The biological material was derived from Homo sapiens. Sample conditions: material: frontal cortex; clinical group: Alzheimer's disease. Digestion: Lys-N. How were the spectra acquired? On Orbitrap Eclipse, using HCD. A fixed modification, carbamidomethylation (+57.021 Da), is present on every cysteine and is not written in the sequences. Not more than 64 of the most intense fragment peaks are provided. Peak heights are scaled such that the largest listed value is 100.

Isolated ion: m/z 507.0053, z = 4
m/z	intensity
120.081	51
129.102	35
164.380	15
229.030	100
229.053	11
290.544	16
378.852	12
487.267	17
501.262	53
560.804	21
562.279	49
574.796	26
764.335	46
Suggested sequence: KGDGM[Oxidation]RGLAVFISDIRNC
Reliability: 60%
Other candidates: none found
Measured neutral mass: 2023.992 Da
Marked peaks:
- y4, 562.28
- y6, 764.34
- b10^2, 501.26
- b11^2, 574.80
- imm(F), 120.08